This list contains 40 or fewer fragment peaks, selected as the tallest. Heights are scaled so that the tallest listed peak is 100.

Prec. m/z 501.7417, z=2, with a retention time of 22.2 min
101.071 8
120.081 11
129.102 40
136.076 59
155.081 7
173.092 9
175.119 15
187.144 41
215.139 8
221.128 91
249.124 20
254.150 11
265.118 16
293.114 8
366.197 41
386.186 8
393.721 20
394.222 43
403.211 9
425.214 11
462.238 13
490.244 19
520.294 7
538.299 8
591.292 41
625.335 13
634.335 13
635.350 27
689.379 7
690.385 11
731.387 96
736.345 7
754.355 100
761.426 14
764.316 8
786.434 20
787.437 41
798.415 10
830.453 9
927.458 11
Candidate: TFYTSPMR
Est. probability: 0.99
Molecular formula: C45H67N11O13S | Theoretical neutral mass: 1001.4641 Da | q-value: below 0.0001 | Protein: DUF4350 domain-containing protein (Celly_0210, F0RGM0) | Position in protein: 251-258
Marked peaks:
120.081 Imm-F
136.076 Imm-Y
175.119 y1
221.128 a2
249.124 b2
265.118 internal YT
386.186 y3-17
403.211 y3
490.244 y4
591.292 y5
736.345 y6-18
754.355 y6
Another precursor seems to contribute: YEVGKEYPIYSR [z=3] - b2 293.114, y3 425.214, y4 538.299, y5 635.350, y6 798.415, y7 927.458

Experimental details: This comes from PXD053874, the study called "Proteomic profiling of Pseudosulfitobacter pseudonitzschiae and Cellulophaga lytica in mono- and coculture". The study covers Cellulophaga lytica and Pseudosulfitobacter pseudonitzschiae. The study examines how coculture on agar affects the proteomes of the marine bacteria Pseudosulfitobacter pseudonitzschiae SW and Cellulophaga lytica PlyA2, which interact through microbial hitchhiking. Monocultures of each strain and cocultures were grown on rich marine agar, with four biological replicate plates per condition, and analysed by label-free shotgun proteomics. Sample conditions: material: cells from agar colonies; medium: RMAR agar (1.2% agar). Digestion of the proteins employed trypsin. Instrument: Orbitrap Exploris 480 (fragmentation by HCD).